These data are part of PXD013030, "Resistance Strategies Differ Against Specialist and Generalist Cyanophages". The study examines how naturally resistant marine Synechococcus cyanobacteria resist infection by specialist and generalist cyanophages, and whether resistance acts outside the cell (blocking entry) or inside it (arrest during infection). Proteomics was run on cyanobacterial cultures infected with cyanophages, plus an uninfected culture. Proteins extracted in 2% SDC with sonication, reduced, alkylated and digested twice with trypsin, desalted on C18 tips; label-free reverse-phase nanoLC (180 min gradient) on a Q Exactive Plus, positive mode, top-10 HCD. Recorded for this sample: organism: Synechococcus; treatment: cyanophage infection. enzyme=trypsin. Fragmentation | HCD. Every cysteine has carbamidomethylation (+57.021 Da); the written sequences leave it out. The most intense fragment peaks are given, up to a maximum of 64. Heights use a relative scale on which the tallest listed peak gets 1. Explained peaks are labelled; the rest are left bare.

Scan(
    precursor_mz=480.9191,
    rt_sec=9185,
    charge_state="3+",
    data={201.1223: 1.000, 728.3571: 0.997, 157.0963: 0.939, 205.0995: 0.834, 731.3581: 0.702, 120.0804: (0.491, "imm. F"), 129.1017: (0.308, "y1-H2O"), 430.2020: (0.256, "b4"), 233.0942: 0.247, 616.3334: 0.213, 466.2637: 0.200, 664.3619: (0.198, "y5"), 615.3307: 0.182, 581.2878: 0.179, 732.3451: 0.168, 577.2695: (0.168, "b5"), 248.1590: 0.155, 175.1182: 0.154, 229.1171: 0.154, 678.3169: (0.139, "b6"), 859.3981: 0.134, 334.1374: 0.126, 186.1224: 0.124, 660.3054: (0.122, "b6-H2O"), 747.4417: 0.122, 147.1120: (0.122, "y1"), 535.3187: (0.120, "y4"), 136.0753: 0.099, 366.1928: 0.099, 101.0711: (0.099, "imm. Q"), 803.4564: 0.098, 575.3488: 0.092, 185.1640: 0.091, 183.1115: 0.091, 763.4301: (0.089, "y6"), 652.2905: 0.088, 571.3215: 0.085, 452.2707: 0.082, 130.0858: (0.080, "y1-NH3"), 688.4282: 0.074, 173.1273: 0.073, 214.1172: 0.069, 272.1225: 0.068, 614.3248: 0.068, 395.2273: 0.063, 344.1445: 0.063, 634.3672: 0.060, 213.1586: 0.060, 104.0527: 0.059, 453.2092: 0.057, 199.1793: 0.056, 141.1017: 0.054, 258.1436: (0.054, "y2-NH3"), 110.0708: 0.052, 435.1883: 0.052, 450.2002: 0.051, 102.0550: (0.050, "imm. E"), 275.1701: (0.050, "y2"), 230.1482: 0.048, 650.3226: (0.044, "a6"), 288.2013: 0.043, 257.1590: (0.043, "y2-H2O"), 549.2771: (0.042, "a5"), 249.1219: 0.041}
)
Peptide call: RGSEFTVEFLQK, probability 99%
Theoretical neutral mass: 1439.7409 Da
Bonds covered: 7 of 11
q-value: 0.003
Peptide ends: one end was not made by the enzyme